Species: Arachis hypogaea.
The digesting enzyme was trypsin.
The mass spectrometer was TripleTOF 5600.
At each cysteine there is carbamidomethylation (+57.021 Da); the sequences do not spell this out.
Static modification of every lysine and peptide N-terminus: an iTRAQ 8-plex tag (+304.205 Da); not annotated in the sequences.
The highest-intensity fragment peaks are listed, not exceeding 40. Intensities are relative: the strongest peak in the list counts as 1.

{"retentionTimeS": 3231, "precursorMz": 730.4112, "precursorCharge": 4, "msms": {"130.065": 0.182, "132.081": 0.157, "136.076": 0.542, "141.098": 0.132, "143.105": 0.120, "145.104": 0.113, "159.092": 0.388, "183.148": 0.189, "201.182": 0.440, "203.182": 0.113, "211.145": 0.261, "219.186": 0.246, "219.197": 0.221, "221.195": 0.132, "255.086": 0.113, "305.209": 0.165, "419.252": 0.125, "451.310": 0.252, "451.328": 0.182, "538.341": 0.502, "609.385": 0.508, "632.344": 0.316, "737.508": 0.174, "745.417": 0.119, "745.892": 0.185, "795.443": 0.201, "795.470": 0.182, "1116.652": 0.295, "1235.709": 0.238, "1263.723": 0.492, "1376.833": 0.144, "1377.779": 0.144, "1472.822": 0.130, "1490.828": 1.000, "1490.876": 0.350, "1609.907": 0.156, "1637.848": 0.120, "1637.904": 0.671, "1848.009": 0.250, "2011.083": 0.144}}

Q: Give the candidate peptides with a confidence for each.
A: KYSEFINFPIYLWASK, 0.99

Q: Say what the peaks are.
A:
136.076 → imm(Y)
159.092 → imm(W)
183.148 → PI-CO internal
211.145 → PI internal
305.209 → cleaved tag
451.310 → y1+
538.341 → y2+
609.385 → y3+
737.508 → b1+
795.470 → y4+
1116.652 → b4+
1235.709 → a5+
1263.723 → b5+
1472.822 → b7-H2O+
1490.828 → b7+
1609.907 → a8+
1637.904 → b8+
1848.009 → b10+
2011.083 → b11+

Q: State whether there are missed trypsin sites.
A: Missed after K1; count 1.

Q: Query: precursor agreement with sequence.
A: Calc. m/z 730.4200, error -12.1 ppm.